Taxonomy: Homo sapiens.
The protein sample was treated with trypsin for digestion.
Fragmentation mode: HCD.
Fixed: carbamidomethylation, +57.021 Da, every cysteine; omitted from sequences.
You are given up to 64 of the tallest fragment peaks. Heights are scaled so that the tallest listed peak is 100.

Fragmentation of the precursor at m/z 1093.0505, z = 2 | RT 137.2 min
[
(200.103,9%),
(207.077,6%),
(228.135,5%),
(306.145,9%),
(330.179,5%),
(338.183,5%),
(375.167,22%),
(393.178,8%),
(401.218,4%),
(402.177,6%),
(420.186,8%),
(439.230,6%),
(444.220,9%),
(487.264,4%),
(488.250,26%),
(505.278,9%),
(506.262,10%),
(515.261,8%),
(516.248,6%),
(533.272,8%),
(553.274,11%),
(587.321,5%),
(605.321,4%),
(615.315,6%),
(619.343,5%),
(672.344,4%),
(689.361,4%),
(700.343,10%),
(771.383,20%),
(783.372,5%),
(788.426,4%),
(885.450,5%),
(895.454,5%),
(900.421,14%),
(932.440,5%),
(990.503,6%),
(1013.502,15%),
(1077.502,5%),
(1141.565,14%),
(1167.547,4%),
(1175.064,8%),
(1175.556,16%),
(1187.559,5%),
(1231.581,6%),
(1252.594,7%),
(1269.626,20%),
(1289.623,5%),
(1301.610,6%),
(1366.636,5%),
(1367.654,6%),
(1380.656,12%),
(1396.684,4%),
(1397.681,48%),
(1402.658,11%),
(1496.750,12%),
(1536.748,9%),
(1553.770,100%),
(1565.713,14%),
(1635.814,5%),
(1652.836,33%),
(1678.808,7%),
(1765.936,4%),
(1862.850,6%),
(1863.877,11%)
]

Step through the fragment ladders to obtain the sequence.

A precursor at m/z 1093.0505 with charge 2+ means a neutral mass of 2184.086 Da.

y series from the C-terminal end, starting value H2O + H+ (19.018):
y2 338.183: +319.165 = a gap that fits R + Y (order open)
y3 439.230: +101.047 = T
y4 553.274: +114.044 = N
y5 700.343: +147.069 = F
y6 771.383: +71.040 = A
y7 900.421: +129.038 = tentatively E
y8 1013.502: +113.081 = L/I
y9 1141.565: +128.063 = Q
y10 1269.626: +128.061 = Q
y11 1397.681: +128.055 = Q
y12 1496.750: +99.069 = V
y13 1553.770: +57.020 = G
y14 1652.836: +99.066 = V
y15 1765.936: +113.100 = L/I
The whole peptide (MH+) lies 419.16 above the last y ion, matching an open gap

Reading the b ions from the N-terminus, with a proton (1.007) as the start:
b? 420.186: +419.179 = an open gap
b? 533.272: +113.086 = L/I
b? 689.361: +156.089 = a gap that fits R, or G + V (order open)
b? 788.426: +99.065 = V

Partial sequence: {419.179}LVGVQQQL{129.038}AFNT{319.165}. I and L are not distinguished.

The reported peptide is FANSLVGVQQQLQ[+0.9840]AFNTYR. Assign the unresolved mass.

419.179: FANS, 419.180 by calculation
129.038: Q[+0.9840], 129.043 by calculation
319.165: YR, 319.164 by calculation
Total: 2184.096 Da calculated, 2184.086 Da from the precursor.

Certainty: 0.99
Ions assigned: 338.183 is y2, 439.230 is y3, 553.274 is y4, 700.343 is y5, 771.383 is y6, 900.421 is y7, 1013.502 is y8, 1141.565 is y9, 1269.626 is y10, 1397.681 is y11, 1496.750 is y12, 1553.770 is y13, 1652.836 is y14, 1765.936 is y15, 420.186 is b4, 533.272 is b5, 689.361 is b7, 788.426 is b8, 1252.594 is y10-NH3, 1380.656 is y11-NH3, 1536.748 is y13-NH3, 1635.814 is y14-NH3, 402.177 is b4-H2O, 515.261 is b5-H2O, 516.248 is b5-NH3, 615.315 is b6-NH3, 672.344 is b7-NH3, 505.278 is a5, 228.135 is int VQ